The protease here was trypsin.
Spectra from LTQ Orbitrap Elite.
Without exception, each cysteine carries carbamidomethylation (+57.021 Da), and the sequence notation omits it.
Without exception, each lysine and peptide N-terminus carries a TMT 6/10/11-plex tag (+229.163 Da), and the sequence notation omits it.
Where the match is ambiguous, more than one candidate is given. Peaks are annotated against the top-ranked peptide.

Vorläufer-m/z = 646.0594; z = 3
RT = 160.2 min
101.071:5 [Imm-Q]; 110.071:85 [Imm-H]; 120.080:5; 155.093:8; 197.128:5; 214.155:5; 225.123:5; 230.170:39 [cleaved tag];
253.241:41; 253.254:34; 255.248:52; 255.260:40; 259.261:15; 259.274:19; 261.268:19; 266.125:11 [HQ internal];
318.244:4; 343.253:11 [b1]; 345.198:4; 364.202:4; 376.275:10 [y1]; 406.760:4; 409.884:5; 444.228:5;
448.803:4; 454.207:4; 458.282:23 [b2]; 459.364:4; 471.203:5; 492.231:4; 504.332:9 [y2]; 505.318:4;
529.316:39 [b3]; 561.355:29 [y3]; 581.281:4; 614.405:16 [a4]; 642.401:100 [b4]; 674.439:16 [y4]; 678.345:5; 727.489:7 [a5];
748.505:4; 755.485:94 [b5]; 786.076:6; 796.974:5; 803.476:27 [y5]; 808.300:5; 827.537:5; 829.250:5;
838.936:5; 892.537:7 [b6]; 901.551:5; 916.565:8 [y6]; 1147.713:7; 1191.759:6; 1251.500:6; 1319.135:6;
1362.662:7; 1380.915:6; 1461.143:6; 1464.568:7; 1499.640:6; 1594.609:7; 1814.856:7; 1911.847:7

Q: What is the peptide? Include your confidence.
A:
1. IDALLHQIELGQK: 99%

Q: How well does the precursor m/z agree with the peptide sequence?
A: We calculate m/z 646.0592, so the error is +0.2 ppm.